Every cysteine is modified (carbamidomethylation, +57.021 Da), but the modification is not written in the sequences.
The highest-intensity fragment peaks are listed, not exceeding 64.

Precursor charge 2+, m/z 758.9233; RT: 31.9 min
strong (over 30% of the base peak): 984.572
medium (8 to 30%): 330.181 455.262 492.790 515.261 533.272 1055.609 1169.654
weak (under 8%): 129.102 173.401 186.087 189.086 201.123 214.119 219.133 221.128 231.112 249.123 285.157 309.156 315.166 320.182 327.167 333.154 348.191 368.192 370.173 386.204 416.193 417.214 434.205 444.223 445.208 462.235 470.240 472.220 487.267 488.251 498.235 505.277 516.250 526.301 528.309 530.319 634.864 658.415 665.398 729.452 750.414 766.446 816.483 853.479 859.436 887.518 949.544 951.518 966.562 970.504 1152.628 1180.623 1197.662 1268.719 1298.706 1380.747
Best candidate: FTVNAPASAKPITSL, probability 0.99
Elemental formula: C69H113N17O21
Precursor neutral mass: 1515.832 Da
Order not fixed by the main ion series: F1-T2, P11-I12, S14-L15
Fragment assignments: y2 = 219.133 | y3 = 320.182 | y5 = 530.319 | y6 = 658.415 | y7 = 729.452 | y8 = 816.483 | y9 = 887.518 | y10 = 984.572 | y10 2+ = 492.790 | y11 = 1055.609 | y11 2+ = 528.309 | y12 = 1169.654 | y13 = 1268.719 | y13 2+ = 634.864 | b2 = 249.123 | b3 = 348.191 | b4 = 462.235 | b5 = 533.272 | b9 = 859.436 | b12 = 1197.662 | b13 = 1298.706 | y2-H2O = 201.123 | y10-H2O = 966.562 | y12-NH3 = 1152.628 | b2-H2O = 231.112 | b3-H2O = 330.181 | b4-H2O = 444.223 | b4-NH3 = 445.208 | b5-H2O = 515.261 | b5-NH3 = 516.250 | b10-NH3 = 970.504 | a2 = 221.128 | a5 = 505.277 | precursor-NH3 2+ = 750.414 | internal NA = 186.087 | internal TS = 189.086 | internal VN = 214.119 | internal VNA = 285.157 | internal TVN = 315.166 | internal APAS = 327.167 | internal TVNA = 386.204 | internal PASAK = 455.262

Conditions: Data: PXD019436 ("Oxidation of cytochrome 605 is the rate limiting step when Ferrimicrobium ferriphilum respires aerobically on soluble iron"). The material is from Ferrimicrobium acidiphilum DSM 19497. Conditions of this sample: run type: fraction series; strain: DSM 19497; material: cells; fraction: basic reverse phase fraction 11. For digestion, trypsin was used. These are HCD spectra acquired on Orbitrap Fusion.